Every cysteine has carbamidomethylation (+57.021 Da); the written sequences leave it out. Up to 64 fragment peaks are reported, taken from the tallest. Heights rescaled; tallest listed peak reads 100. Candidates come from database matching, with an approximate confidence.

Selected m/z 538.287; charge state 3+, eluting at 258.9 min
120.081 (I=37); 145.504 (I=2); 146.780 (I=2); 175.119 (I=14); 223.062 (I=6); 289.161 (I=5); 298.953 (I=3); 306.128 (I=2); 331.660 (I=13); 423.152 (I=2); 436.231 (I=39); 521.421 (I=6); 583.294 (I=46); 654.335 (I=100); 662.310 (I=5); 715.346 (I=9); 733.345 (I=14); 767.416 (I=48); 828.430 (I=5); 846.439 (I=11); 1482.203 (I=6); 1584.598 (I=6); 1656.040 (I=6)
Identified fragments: immonium F (120.081) | y1 (175.119) | y2 (289.161) | y3 (436.231) | y4 (583.294) | y5 (654.335) | b6 (662.310) | b7-H2O (715.346) | b7 (733.345) | y6 (767.416) | b8-H2O (828.430) | b8 (846.439)
Best match: IGSFEQALIAFFNR
Confidence: firm, 99%
PTMs: none | Molecular formula: C76H113N19O20 | Theoretical neutral mass: 1611.8409 Da | Bonds covered: 8 of 13 | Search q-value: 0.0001 | Protein: ATP synthase subunit alpha (atpA, Q88BX2) | Taxon: Pseudomonas putida | Precursor neutral mass: 1611.839 Da | Residues whose order the peaks leave open: I1-Q6

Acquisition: Sample source (organism): Pseudomonas putida KT2440. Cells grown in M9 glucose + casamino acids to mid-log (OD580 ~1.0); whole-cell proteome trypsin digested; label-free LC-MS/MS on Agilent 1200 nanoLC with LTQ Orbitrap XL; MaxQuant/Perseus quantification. Sample details: strain: PaW85 (KT2440 isogenic); material: whole cells; genotype: truA deletion; medium: M9 glucose + casamino acids; time: mid-log phase. Enzyme used for proteolysis: trypsin. The instrument in this experiment was LTQ Orbitrap XL.